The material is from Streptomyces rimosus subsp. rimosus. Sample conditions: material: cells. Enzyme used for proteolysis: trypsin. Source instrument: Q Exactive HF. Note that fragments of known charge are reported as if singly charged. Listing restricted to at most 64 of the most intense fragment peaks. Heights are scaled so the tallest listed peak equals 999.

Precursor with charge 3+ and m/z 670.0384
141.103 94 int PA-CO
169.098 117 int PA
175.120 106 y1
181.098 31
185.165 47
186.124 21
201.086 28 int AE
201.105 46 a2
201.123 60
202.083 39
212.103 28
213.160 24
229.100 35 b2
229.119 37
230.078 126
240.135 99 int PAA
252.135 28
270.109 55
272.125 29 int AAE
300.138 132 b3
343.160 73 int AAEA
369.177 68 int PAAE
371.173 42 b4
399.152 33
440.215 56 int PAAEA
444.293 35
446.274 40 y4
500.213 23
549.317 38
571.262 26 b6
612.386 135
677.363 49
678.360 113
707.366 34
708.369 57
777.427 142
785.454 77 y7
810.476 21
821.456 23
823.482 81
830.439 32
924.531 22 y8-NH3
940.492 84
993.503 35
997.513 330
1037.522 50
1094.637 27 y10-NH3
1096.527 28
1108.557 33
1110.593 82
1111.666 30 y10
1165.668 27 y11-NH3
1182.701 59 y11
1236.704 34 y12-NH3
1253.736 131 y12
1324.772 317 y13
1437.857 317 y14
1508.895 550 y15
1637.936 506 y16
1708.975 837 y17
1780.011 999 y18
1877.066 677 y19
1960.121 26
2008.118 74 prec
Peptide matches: {"MPAAEALAAAGLRPLELTGR": 0.99}
PTMs: none
Formula: C87H150N26O26S
Theoretical neutral mass: 2007.0935 Da
Cleavages seen: 13 of 19
Source protein: MIO-dependent tyrosine 2,3-aminomutase (SRIMR7_04865, A0ABY3YUN7)
Residues: 175-194